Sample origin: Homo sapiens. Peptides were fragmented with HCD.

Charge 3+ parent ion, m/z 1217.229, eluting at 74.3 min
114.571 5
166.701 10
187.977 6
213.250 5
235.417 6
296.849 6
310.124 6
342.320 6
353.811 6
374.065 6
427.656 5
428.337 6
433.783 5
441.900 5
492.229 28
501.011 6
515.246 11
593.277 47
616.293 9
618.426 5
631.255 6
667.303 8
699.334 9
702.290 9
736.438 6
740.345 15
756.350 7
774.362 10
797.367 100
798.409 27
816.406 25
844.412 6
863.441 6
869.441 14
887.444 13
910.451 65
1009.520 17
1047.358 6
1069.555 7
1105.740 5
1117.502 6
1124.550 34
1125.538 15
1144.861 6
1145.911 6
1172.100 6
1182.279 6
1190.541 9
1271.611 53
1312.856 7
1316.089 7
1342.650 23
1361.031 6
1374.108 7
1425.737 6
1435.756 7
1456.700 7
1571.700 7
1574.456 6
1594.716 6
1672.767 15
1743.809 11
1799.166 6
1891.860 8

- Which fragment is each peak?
  492.23 y4 | 593.28 y5 +T | 740.35 y6 +F | 797.37 y7 +G | 910.45 y8 +L | 1009.52 y9 +V | 1124.55 y10 +D | 1271.61 y11 +F | 1342.65 y12 +A | 1456.70 y13 +N | 1672.77 y15 +TD | 1743.81 y16 +A | 515.25 b5 | 616.29 b6 +T | 816.41 b8 +TV | 887.44 b9 +A | 699.33 b7-H2O | 869.44 b9-H2O | 1069.56 b11-H2O

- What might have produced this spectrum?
  ISQGETTVASIDDAEELM(ox)ATDNAFDVLGFTSEEK, 0.99

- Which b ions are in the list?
  b5, b6, b8 and b9.